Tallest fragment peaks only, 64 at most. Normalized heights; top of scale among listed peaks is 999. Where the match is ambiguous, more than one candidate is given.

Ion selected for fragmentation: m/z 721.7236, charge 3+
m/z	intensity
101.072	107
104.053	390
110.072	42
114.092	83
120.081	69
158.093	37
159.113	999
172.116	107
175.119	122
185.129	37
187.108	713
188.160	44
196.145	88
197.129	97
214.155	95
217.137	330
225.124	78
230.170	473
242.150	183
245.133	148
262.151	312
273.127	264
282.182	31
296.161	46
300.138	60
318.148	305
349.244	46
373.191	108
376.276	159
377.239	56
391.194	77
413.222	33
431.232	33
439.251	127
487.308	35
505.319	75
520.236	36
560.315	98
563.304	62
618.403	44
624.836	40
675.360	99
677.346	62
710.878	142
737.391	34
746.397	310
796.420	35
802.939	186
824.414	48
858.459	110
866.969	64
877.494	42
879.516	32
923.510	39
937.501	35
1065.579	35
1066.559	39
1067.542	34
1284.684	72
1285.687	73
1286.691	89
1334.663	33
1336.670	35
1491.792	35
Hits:
1. SVMLQIAATELEK(tmt)EESR 99%
Explained intensity: 75%; Source protein: Troponin I, fast skeletal muscle (Tnni2, P13412); Organism: Mus musculus; Neutral mass: 2162.149 Da
Explained peaks: 175.12 (y1) | 262.15 (y2) | 391.19 (y3) | 520.24 (y4) | 877.49 (y5) | 439.25 (y5^2+) | 560.32 (y7^2+) | 624.84 (y8^2+) | 675.36 (y9^2+) | 710.88 (y10^2+) | 1491.79 (y11) | 746.40 (y11^2+) | 802.94 (y12^2+) | 866.97 (y13^2+) | 923.51 (y14^2+) | 187.11 (b2) | 318.15 (b3) | 431.23 (b4) | 158.09 (y1-17) | 737.39 (y11-18^2+) | 858.46 (y13-17^2+) | 300.14 (b3-18) | 413.22 (b4-18) | 159.11 (a2) | 185.13 (internal-IA) | 214.16 (internal-LQ-28) | 217.14 (internal-ML-28) | 242.15 (internal-LQ) | 245.13 (internal-ML) | 373.19 (internal-MLQ) | 487.31 (internal-EK(tmt)) | 101.07 (immonium Q) | 104.05 (immonium M) | 230.17 (whole tag)

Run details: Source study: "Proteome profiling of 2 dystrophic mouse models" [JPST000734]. In terms of species, the sample is from Mus musculus. Sample conditions: strain: C57BL/6 background; material: tibialis anterior muscle; health: mixed: healthy and Duchenne muscular dystrophy models; time: 16 weeks of age; multiplexed genotypes: wild type, mdx, mdx52 (3 mice each); fraction: IEF fraction 55. The protease used was trypsin. Fragmentation: HCD; instrument: Q Exactive.